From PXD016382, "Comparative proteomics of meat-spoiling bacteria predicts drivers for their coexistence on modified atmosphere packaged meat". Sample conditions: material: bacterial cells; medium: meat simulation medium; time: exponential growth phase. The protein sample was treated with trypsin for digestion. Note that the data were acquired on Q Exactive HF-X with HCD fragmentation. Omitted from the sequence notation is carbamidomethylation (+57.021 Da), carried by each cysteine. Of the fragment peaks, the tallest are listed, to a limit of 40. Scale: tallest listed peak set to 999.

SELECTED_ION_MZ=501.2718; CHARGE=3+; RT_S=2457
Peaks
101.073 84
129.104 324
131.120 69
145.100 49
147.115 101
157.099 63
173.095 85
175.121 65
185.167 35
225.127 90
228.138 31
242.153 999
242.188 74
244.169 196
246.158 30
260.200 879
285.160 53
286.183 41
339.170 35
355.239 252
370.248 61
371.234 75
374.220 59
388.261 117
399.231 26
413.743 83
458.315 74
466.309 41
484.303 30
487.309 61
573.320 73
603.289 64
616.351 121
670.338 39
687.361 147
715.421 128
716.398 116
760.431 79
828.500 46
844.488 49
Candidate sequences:
- KLDMDLVNAQQAR	probable, 90%
PTMs: none; Elemental formula: C62H108N20O21S; Intensity explained: 13%; Protein: DNA topoisomerase 1 (topA, A0A1D2KVS2); Residues: 127-139; Neutral mass: 1500.794 Da
Marked peaks: Imm-Q 101.07 | y1 175.12 | b2 242.19 | y2 246.16 | y3 374.22 | y5 573.32 | b5 603.29 | y6-NH3 670.34 | y6 687.36